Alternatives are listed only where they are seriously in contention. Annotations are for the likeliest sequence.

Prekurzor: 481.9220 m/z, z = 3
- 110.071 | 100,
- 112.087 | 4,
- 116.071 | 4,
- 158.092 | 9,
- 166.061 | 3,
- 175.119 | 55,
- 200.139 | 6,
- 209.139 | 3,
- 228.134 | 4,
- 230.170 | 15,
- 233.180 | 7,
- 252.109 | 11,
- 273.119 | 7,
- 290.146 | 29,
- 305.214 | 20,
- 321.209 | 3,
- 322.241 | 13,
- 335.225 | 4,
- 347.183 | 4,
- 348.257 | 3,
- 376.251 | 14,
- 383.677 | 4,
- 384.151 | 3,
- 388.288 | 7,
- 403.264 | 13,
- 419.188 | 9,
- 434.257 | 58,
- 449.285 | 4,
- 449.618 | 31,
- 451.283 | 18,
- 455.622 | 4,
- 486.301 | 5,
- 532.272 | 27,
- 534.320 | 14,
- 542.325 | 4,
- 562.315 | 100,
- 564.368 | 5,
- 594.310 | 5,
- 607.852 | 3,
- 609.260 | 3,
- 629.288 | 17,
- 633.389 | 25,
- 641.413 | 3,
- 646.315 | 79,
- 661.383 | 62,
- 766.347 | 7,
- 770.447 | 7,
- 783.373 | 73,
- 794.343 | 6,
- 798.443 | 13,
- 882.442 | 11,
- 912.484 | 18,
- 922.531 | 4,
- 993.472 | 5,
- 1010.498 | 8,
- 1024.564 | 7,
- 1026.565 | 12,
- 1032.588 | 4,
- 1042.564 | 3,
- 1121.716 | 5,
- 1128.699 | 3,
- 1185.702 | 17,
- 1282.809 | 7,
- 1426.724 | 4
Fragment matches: 175.119: y1 +R | 290.146: y2 +D | 419.188: y3 +E | 532.272: y4 +L | 646.315: y5 +N | 783.373: y6 +H | 882.442: y7 +V | 1010.498: y8 +Q | 434.257: b1 +[+304.2071]-E | 562.315: b2 +Q | 661.383: b3 +V | 798.443: b4 +H | 912.484: b5 +N | 158.092: y1-NH3 | 273.119: y2-NH3 | 629.288: y5-NH3 | 766.347: y6-NH3 | 383.677: y6-NH3 2+ | 993.472: y8-NH3 | 534.320: a2 | 633.389: a3 | 770.447: a4 | 200.139: internal QV-CO | 228.134: internal QV | 252.109: internal HN | 110.071: imm H | 112.087: imm R-NH3 | 305.214: cleaved tag
Candidate sequences:
1. [+304.2071]-EQVHNLEDR: firm, 99%
Chemical formula: C54[13C]7H99N17[15N]2O21
Calculated mass: 1442.7438 Da
Precursor error: +0.2 ppm
Matched intensity: 75%
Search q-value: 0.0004
Protein: Golgin subfamily A member 4 (Golga4, Q91VW5)
Position in protein: 2141-2149
Precursor neutral mass: 1442.744 Da

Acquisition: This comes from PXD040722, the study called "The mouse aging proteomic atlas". Species: Mus musculus. Conditions of this sample: strain: C57BL/6J; genotype: wild type; mixed in run: ages 6, 15, 24 and 30 months. Enzyme used for proteolysis: trypsin. Source instrument: Orbitrap Fusion Lumos.